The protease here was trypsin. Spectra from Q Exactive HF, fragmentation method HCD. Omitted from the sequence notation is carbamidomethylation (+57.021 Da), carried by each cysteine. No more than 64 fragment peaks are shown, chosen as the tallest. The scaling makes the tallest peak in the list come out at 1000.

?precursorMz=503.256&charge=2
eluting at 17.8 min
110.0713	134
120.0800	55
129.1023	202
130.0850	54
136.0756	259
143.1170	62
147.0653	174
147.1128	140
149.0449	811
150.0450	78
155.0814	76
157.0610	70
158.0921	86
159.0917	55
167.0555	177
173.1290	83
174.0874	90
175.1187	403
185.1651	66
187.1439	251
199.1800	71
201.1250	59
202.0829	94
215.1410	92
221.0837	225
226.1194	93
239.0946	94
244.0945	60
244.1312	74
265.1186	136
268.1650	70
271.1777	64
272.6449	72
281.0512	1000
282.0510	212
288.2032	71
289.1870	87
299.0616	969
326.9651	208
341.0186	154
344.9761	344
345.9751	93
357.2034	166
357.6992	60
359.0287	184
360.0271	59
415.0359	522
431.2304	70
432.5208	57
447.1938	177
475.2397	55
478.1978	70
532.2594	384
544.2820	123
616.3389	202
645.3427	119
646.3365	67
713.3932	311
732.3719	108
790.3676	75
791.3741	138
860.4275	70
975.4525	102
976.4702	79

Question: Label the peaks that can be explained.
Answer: 175.1187 y1, 288.2032 y2, 616.3389 y6, 713.3932 y7, 357.2034 y7(2+), 447.1938 b4, 158.0921 y1-NH3, 271.1777 y2-NH3, 265.1186 a2, 136.0756 immonium Y

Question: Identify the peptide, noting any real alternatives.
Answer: YEPGAAELR, 0.99